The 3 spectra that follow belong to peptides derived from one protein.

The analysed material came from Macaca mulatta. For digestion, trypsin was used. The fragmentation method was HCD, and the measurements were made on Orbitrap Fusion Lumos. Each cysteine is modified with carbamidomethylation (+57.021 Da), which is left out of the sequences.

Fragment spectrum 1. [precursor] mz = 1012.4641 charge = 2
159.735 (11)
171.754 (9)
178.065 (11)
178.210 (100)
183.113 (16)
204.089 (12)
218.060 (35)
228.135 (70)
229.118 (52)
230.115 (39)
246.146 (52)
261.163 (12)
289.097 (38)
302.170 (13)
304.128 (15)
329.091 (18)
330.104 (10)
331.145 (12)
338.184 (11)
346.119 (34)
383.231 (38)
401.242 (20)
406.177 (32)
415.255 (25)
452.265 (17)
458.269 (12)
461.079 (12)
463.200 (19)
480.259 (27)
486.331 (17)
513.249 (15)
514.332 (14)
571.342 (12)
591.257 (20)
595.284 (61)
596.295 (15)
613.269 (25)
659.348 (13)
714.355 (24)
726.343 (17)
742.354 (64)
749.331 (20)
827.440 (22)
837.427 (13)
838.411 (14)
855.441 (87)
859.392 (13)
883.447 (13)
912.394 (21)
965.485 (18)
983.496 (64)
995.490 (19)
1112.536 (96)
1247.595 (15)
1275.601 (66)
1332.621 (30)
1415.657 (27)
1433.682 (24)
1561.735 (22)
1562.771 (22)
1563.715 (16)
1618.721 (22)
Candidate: TQLHDFLQEYGTQGCQV, high
Peak labels:
218.060 GC internal
228.135 y2-H2O
229.118 y2-NH3
230.115 b2
246.146 y2
261.163 FL internal
289.097 CQ internal
346.119 QGC internal
406.177 y3
452.265 a4
463.200 y4
480.259 b4
513.249 LHDF internal
591.257 y5
595.284 b5
714.355 a6
742.354 b6
749.331 y7
827.440 a7
837.427 b7-H2O
838.411 b7-NH3
855.441 b7
912.394 y8
965.485 b8-H2O
983.496 b8
1112.536 b9
1275.601 b10
1332.621 b11
1415.657 b12-H2O
1433.682 b12
1561.735 b13

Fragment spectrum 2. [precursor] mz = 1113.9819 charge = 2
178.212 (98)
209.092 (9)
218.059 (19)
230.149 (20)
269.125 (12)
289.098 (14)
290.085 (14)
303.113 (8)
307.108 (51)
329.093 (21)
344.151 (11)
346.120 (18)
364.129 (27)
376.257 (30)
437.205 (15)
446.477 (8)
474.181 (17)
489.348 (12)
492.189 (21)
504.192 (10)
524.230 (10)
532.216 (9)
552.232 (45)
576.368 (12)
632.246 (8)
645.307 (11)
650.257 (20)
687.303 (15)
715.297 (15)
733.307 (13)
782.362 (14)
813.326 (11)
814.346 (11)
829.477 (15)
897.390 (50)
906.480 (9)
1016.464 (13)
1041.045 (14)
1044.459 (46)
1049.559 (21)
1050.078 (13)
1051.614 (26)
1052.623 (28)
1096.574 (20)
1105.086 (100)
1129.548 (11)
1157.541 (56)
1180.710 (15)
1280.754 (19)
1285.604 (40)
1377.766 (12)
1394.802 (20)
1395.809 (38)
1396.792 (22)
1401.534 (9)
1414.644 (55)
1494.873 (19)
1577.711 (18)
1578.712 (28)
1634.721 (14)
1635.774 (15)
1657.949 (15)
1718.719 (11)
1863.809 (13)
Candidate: AACTQLHDFLQEYGTQGCQ, high
Peak labels:
289.098 y2-H2O
290.085 y2-NH3
303.113 b3
307.108 y2
346.120 y3-H2O
364.129 y3
474.181 y4-H2O
492.189 y4
532.216 b5
632.246 y6-H2O
645.307 b6
650.257 y6
782.362 b7
813.326 y7
897.390 b8
1016.464 a9
1044.459 b9
1129.548 a10
1157.541 b10
1285.604 b11
1414.644 b12
1577.711 b13
1578.712 b13 M+1
1634.721 b14

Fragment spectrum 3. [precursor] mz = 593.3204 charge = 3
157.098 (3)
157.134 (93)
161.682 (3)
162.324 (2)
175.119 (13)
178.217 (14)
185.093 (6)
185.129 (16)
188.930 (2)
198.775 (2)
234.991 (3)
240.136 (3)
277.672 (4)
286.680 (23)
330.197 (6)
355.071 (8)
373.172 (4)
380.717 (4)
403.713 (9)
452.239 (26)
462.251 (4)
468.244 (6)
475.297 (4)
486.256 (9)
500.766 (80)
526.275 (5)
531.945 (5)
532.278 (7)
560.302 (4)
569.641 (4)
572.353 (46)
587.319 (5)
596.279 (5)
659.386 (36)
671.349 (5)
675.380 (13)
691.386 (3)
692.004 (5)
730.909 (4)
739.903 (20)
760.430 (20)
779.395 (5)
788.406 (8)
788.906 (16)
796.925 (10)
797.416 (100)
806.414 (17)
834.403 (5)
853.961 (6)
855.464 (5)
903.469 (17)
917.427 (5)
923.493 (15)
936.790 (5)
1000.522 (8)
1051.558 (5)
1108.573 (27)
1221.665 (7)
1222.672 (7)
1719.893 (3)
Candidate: AIN[Deamidated]EKLGQYTSPTAKR, high
Peak labels:
157.098 SP-CO internal
157.134 a2
175.119 y1
185.093 SP internal
185.129 b2
277.672 y5-H2O 2+
286.680 y5 2+
330.197 y6 2+
373.172 N[Deamidated]EK internal
380.717 y7 2+
462.251 y8 2+
475.297 y4
486.256 IN[Deamidated]EK internal
500.766 b9-H2O 2+
526.275 y9 2+
531.945 y14 3+
532.278 y14 3+ M+1
569.641 y15 3+
572.353 y5
587.319 parent-H2O 3+
659.386 y6
675.380 y12 2+
730.909 y13-H2O 2+
739.903 y13 2+
760.430 y7
788.406 y14-H2O 2+
788.906 y14-NH3 2+
797.416 y14 2+
853.961 y15 2+
855.464 b8
923.493 y8
1000.522 b9-H2O
1051.558 y9
1108.573 y10
1221.665 y11
1222.672 y11 M+1

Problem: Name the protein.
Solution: Uncharacterized protein (LOC723314, H9H2P7).